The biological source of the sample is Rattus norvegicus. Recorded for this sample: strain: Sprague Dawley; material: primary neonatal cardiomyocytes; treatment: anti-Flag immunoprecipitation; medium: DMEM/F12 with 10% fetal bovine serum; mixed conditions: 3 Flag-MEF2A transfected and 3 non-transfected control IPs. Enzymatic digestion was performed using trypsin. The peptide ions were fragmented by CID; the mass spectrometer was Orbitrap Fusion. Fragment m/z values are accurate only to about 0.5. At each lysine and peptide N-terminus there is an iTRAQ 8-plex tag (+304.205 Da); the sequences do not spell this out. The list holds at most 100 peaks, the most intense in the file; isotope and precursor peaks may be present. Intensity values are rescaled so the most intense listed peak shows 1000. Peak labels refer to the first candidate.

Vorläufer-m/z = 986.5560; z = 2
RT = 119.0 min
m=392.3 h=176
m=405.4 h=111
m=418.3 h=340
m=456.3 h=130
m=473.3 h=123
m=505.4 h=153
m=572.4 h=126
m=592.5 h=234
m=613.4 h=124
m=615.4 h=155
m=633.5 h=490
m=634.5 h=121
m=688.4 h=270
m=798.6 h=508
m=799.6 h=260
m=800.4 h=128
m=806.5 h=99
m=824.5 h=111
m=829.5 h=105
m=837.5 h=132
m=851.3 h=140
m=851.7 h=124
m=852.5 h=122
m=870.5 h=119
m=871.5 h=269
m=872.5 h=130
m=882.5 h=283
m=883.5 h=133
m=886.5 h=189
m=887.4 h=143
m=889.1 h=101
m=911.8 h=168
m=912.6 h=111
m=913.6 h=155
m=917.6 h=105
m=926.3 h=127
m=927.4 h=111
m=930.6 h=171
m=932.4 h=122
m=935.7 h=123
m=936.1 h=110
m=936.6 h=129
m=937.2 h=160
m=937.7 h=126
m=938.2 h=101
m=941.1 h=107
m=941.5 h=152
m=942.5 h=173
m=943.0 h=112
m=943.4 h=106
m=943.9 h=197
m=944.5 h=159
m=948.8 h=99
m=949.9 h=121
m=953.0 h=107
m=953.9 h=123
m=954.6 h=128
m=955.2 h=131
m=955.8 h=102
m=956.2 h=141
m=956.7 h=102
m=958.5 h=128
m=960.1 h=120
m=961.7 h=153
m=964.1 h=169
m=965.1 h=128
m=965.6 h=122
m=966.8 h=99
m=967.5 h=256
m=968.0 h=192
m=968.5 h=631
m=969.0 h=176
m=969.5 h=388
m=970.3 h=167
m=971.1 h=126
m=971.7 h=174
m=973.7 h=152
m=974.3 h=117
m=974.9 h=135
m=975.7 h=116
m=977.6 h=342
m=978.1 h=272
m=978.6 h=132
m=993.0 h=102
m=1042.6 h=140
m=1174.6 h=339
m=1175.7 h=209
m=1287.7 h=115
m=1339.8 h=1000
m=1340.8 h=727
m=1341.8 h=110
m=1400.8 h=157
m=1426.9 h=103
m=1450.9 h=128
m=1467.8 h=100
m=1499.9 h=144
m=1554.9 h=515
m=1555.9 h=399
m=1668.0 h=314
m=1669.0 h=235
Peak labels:
y4: 473.3
y5: 572.4
y7: 798.6
y8: 913.6
y9: 1042.6
y12: 1339.8
y13: 1467.8
y14: 1554.9
b1: 418.3
b2: 505.4
b3: 633.5
b6: 930.6
b8: 1174.6
b9: 1287.7
b10: 1400.8
b11: 1499.9
y4-NH3: 456.3
b3-H2O: 615.4
precursor-H2O²⁺: 977.6
b3 isotope: 634.5
y7 isotope: 799.6
b8 isotope: 1175.7
y12 isotope: 1340.8
y14 isotope: 1555.9
What it could be:
1) LSQPAEEDLIVGLQR, 0.99
Calculated mass: 1971.0944 Da
Matched intensity: 37%
Cleavages seen: 9 of 14
Organism: Rattus norvegicus
Observed mass: 1971.097 Da
Order not fixed by the main ion series: P4-E6, G12-R15